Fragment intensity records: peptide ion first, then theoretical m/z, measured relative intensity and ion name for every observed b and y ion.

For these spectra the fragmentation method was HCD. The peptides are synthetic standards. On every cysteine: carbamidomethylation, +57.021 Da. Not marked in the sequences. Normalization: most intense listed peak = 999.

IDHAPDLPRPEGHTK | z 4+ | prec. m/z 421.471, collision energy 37
[147.113,588] <y1>;
[221.624,37] <y4++>;
[229.118,25] <b2>;
[248.160,547] <y2>;
[307.835,53] <y8+++>;
[366.177,999] <b3>;
[416.223,44] <y11+++>;
[437.214,509] <b4>;
[442.241,134] <y4>;
[461.249,984] <y8++>;
[517.791,252] <y9++>;
[575.304,136] <y10++>;
[623.831,152] <y11++>;
[649.294,298] <b6>;
[659.349,144] <y12++>;
[668.336,216] <y6>;
[718.357,38] <b13++>;
[762.378,39] <b7>;
[921.490,184] <y8>

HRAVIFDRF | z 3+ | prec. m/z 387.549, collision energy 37
[147.587,582] <b2++>;
[166.086,97] <y1>;
[183.106,358] <b3++>;
[232.640,218] <b4++>;
[289.182,28] <b5++>;
[294.167,331] <b2>;
[322.187,455] <y2>;
[349.187,23] <y5++>;
[365.204,425] <b3>;
[437.214,999] <y3>;
[464.273,693] <b4>;
[512.290,41] <y8++>;
[577.357,112] <b5>;
[584.283,781] <y4>;
[697.367,139] <y5>;
[796.435,17] <y6>;
[839.452,9] <b7>;
[867.472,13] <y7>

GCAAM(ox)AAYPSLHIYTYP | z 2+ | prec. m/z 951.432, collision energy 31
[116.071,587] <y1>;
[218.059,415] <b2>;
[279.134,578] <y2>;
[289.096,999] <b3>;
[360.134,372] <b4>;
[497.256,133] <y8++>;
[507.169,294] <b5>;
[578.206,224] <b6>;
[623.771,67] <b12++>;
[649.243,387] <b7>;
[793.388,177] <y6>;
[812.307,185] <b8>;
[1090.557,432] <y9>;
[1246.534,236] <b12>;
[1253.620,252] <y10>;
[1324.657,178] <y11>;
[1359.618,84] <b13>;
[1395.694,107] <y12>;
[1522.682,144] <b14>

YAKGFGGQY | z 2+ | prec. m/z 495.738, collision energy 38
[182.081,999] <y1>;
[235.108,126] <b2>;
[363.203,39] <b3>;
[420.224,172] <b4>;
[567.293,107] <b5>;
[624.314,99] <b6>;
[681.336,138] <b7>;
[756.367,91] <y7>;
[809.394,67] <b8>;
[827.405,65] <y8>

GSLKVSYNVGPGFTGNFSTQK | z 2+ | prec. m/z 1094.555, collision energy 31
[147.113,51] <y1>;
[258.145,144] <b3>;
[275.171,92] <y2>;
[376.219,122] <y3>;
[386.240,170] <b4>;
[463.251,183] <y4>;
[485.308,649] <b5>;
[572.340,228] <b6>;
[610.320,134] <y5>;
[724.362,57] <y6>;
[735.404,138] <b7>;
[781.384,247] <y7>;
[849.446,113] <b8>;
[882.432,217] <y8>;
[948.515,302] <b9>;
[965.987,67] <y18++>;
[1005.536,160] <b10>;
[1029.500,79] <y9>;
[1086.521,340] <y10>;
[1183.574,539] <y11>;
[1240.596,999] <y12>;
[1306.679,37] <b13>;
[1339.664,199] <y13>;
[1453.707,195] <y14>;
[1616.770,74] <y15>;
[1703.802,195] <y16>;
[1802.871,74] <y17>

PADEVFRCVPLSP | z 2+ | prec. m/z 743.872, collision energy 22
[116.071,65] <y1>;
[203.103,227] <y2>;
[413.239,335] <y4>;
[537.755,66] <b9++>;
[586.282,71] <b10++>;
[642.824,328] <b11++>;
[659.304,105] <b6>;
[672.339,123] <y6>;
[686.340,999] <b12++>;
[975.508,40] <y8>;
[1074.504,507] <b9>;
[1284.641,150] <b11>;
[1371.673,54] <b12>

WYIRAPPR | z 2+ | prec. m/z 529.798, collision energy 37
[175.119,999] <y1>;
[272.172,95] <y2>;
[298.685,80] <y5++>;
[345.690,111] <b5++>;
[350.150,356] <b2>;
[355.227,137] <y6++>;
[369.224,428] <y3>;
[394.216,69] <b6++>;
[436.759,130] <y7++>;
[440.262,622] <y4>;
[442.742,27] <b7++>;
[463.234,38] <b3>;
[619.335,335] <b4>;
[690.372,247] <b5>;
[787.425,81] <b6>;
[872.510,41] <y7>;
[884.478,91] <b7>

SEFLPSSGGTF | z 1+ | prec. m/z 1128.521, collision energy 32
[166.086,9] <y1>;
[217.082,242] <b2>;
[267.134,27] <y2>;
[324.155,12] <y3>;
[364.150,409] <b3>;
[381.177,6] <y4>;
[468.209,66] <y5>;
[477.234,59] <b4>;
[555.241,43] <y6>;
[574.287,14] <b5>;
[652.294,999] <y7>;
[661.319,7] <b6>;
[765.378,81] <y8>;
[862.394,7] <b9>;
[912.446,5] <y9>

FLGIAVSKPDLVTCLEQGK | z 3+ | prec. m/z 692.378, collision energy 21
[147.113,35] <y1>;
[204.134,23] <y2>;
[261.160,321] <b2>;
[318.181,239] <b3>;
[332.193,27] <y3>;
[418.203,72] <y7++>;
[431.265,159] <b4>;
[467.737,25] <y8++>;
[502.302,87] <b5>;
[571.334,22] <b11++>;
[601.371,43] <b6>;
[630.319,49] <y11++>;
[671.392,42] <b13++>;
[694.366,86] <y12++>;
[734.350,92] <y6>;
[737.882,160] <y13++>;
[787.416,320] <y14++>;
[822.935,982] <y15++>;
[835.398,151] <y7>;
[879.477,63] <y16++>;
[907.988,999] <y17++>;
[1259.630,65] <y11>

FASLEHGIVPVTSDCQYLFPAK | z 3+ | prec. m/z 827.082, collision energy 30
[147.113,132] <y1>;
[218.150,107] <y2>;
[219.113,56] <b2>;
[306.145,12] <b3>;
[315.203,999] <y3>;
[371.680,17] <b7++>;
[428.222,27] <b8++>;
[462.271,458] <y4>;
[477.756,42] <b9++>;
[513.758,33] <y8++>;
[526.282,128] <b10++>;
[548.271,13] <b5>;
[575.355,101] <y5>;
[575.816,11] <b11++>;
[626.340,30] <b12++>;
[665.311,19] <y11++>;
[685.330,62] <b6>;
[727.370,15] <b14++>;
[738.419,133] <y6>;
[742.352,111] <b7>;
[763.371,109] <y13++>;
[855.436,277] <b8>;
[866.477,61] <y7>;
[871.414,17] <b16++>;
[952.946,75] <b17++>;
[954.504,784] <b9>;
[966.488,12] <y17++>;
[1009.488,25] <b18++>;
[1026.508,101] <y8>;
[1051.557,12] <b10>;
[1141.535,83] <y9>;
[1150.625,146] <b11>;
[1228.567,129] <y10>;
[1251.673,31] <b12>;
[1329.614,187] <y11>;
[1338.705,17] <b13>;
[1428.683,21] <y12>;
[1453.732,17] <b14>;
[1525.736,36] <y13>

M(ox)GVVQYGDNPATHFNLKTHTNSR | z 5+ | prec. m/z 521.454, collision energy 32
[175.119,110] <y1>;
[205.064,229] <b2>;
[304.133,918] <b3>;
[307.654,92] <y5++>;
[358.178,138] <y6++>;
[376.194,91] <y3>;
[403.201,391] <b4>;
[452.237,64] <y11+++>;
[477.242,280] <y4>;
[485.920,139] <y12+++>;
[509.599,84] <y13+++>;
[531.260,459] <b5>;
[541.950,999] <y14+++>;
[579.964,137] <y15+++>;
[609.323,305] <y10++>;
[614.300,297] <y5>;
[618.306,101] <y16+++>;
[637.314,305] <y17+++>;
[677.852,286] <y11++>;
[715.348,340] <y6>;
[728.376,356] <y12++>;
[763.895,100] <y13++>;
[812.421,440] <y14++>;
[843.443,124] <y7>;
[869.443,108] <y15++>

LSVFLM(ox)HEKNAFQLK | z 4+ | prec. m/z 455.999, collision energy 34
[147.113,999] <y1>;
[201.123,611] <b2>;
[260.197,716] <y2>;
[268.166,115] <y4++>;
[388.255,128] <y3>;
[447.260,145] <b4>;
[535.324,288] <y4>;
[557.804,336] <y9++>;
[606.361,112] <y5>;
[631.322,584] <y10++>;
[687.864,474] <y11++>;
[720.404,243] <y6>;
[761.398,804] <y12++>;
[848.499,175] <y7>;
[977.541,188] <y8>;
[1114.600,159] <y9>